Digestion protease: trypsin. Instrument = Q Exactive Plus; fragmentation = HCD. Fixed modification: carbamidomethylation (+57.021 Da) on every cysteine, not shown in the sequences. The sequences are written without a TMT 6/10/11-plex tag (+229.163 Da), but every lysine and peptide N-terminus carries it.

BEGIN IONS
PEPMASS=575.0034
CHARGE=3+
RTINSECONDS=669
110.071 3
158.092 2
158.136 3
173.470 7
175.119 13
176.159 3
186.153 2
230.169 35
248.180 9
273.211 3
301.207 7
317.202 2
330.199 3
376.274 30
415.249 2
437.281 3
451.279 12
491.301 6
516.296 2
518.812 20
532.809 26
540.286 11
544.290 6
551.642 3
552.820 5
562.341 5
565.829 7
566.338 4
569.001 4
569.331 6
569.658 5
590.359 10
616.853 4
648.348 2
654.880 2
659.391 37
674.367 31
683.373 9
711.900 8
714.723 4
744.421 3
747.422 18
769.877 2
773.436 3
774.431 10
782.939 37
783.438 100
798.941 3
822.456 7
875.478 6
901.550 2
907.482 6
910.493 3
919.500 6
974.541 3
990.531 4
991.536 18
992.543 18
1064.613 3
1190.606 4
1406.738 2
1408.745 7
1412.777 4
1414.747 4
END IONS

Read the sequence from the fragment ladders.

The neutral mass is 1721.988 Da for the 3+ precursor at m/z 575.0034.

y series | from C-terminus | start H2O + H+ (19.018):
y1 376.274: +357.256 = K(+229.16)
y2 491.301: +115.027 = D
y3 562.341: +71.040 = A
y4 659.391: +97.050 = P
y5 822.456: +163.065 = Y
Gap from the last y ion to MH+: 900.54 = a stretch that the mass alone does not identify

The b ladder begins at 1.007 (a proton) and is read from the N-terminus:
b1 301.207: +300.200 = A with the terminal +229.16
b2 415.249: +114.042 = N
b3 544.290: +129.041 = E
b4 901.550: +357.260 = K(+229.16)
b5 1064.613: +163.063 = Y

ANEKYPADK matches; calculated mass 1721.992 Da.

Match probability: 0.99
Peak assignments:
230.169,intact tag
273.211,a1
301.207,b1
330.199,y4(2+)
376.274,y1
415.249,b2
451.279,b4(2+)
491.301,y2
516.296,a3
532.809,b5(2+)
544.290,b3
562.341,y3
569.001,precursor-H2O(3+)
569.331,precursor-NH3(3+)
590.359,y6(2+)
616.853,b7(2+)
654.880,y7(2+)
659.391,y4
674.367,b8(2+)
711.900,y8(2+)
747.422,int. EKYP
822.456,y5
901.550,b4
1064.613,b5